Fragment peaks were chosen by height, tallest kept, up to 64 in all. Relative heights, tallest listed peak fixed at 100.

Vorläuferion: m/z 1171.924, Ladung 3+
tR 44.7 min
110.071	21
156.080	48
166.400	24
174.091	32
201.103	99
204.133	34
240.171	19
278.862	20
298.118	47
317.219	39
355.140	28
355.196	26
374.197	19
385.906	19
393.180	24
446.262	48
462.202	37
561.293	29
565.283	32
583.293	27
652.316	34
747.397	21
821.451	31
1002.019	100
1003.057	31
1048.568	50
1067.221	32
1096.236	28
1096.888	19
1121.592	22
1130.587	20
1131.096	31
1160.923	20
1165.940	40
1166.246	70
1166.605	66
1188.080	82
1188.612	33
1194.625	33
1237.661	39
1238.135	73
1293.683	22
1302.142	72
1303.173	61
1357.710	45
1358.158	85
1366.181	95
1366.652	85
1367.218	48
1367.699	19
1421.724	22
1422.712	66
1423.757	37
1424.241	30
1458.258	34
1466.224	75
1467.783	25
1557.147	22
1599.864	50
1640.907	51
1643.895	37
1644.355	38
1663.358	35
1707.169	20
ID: [+42.0106]-WSGPLSLQEVDEQPQHPLHVTYAGAAVDELGK - highly likely
Mods: acetylation on the N-terminus | Chemical formula: C157H237N41O51 | Calculated mass: 3512.7212 Da | Backbone bonds with an ion: 12 of 31 | Protein match: Phosphatidylethanolamine-binding protein 1 (PEBP1, P30086) | Protein positions: 8-39 | Taxon: Homo sapiens | Order not fixed by the main ion series: W1-L5, E9-V10, E12-Q13, P14-H19, V20-V27, G31-K32
Explained peaks:
110.071	21 "imm(H)"
156.080	48 "n/a"
166.400	24 "n/a"
174.091	32 "n/a"
201.103	99 "a1"
204.133	34 "y2"
240.171	19 "n/a"
278.862	20 "n/a"
298.118	47 "b2-H2O"
317.219	39 "y3"
355.140	28 "b3-H2O"
355.196	26 "SGPL internal"
374.197	19 "n/a"
385.906	19 "n/a"
393.180	24 "TYAG internal"
446.262	48 "y4"
462.202	37 "n/a"
561.293	29 "y5"
565.283	32 "b5-H2O"
583.293	27 "b5"
652.316	34 "b6-H2O"
747.397	21 "n/a"
821.451	31 "n/a"
1002.019	100 "y19++"
1003.057	31 "n/a"
1048.568	50 "n/a"
1067.221	32 "n/a"
1096.236	28 "n/a"
1096.888	19 "n/a"
1121.592	22 "n/a"
1130.587	20 "y21++"
1131.096	31 "y21++ isotope"
1160.923	20 "n/a"
1165.940	40 "n/a"
1166.246	70 "parent-NH3+++"
1166.605	66 "n/a"
1188.080	82 "y22++"
1188.612	33 "n/a"
1194.625	33 "n/a"
1237.661	39 "n/a"
1238.135	73 "n/a"
1293.683	22 "y13"
1302.142	72 "y24++"
1303.173	61 "n/a"
1357.710	45 "n/a"
1358.158	85 "n/a"
1366.181	95 "y25++"
1366.652	85 "n/a"
1367.218	48 "n/a"
1367.699	19 "n/a"
1421.724	22 "n/a"
1422.712	66 "y26++"
1423.757	37 "n/a"
1424.241	30 "n/a"
1458.258	34 "n/a"
1466.224	75 "y27++"
1467.783	25 "n/a"
1557.147	22 "n/a"
1599.864	50 "n/a"
1640.907	51 "n/a"
1643.895	37 "n/a"
1644.355	38 "n/a"
1663.358	35 "n/a"
1707.169	20 "n/a"

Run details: In terms of species, the sample is from Homo sapiens. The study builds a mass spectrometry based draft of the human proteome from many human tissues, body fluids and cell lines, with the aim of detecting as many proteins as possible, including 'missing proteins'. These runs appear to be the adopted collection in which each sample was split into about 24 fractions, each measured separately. Digestion was done with trypsin. Fragmentation = HCD.